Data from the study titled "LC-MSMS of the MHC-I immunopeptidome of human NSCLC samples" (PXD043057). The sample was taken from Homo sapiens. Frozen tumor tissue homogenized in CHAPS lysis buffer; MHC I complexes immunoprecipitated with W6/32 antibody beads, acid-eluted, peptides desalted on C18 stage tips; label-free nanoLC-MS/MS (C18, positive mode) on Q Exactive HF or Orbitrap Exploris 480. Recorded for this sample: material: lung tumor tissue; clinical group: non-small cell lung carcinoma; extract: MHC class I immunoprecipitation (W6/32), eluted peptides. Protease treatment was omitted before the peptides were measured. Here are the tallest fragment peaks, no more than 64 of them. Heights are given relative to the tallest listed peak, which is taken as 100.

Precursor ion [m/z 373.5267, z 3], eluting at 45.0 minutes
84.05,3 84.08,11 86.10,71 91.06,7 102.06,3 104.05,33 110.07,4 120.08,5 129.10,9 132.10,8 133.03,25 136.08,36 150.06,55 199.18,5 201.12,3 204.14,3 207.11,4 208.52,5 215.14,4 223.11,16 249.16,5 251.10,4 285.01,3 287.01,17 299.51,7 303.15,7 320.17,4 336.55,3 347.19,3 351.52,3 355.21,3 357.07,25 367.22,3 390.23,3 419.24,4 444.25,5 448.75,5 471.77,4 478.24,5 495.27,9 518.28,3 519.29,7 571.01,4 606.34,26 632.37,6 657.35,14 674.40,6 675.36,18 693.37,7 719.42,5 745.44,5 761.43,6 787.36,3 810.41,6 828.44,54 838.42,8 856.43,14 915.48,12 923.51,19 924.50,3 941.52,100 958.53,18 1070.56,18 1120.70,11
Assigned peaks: 150.06 -> y1, 320.17 -> b2, 478.24 -> b4, 606.34 -> b5, 693.37 -> b6, 347.19 -> b6++, 856.43 -> b7, 303.15 -> b2-NH3, 675.36 -> b6-H2O, 838.42 -> b7-H2O, 828.44 -> a7, 84.08 -> imm(K-NH3), 86.10 -> imm(L/I), 104.05 -> imm(M), 136.08 -> imm(Y)
Proposed sequence: YRTGKSYLM
Match confidence: 0.99
Could also be: none
Modifications: none
Calculated monoisotopic mass: 1117.5590 Da
Intensity explained: 44%
Backbone bonds with an ion: 6 of 8
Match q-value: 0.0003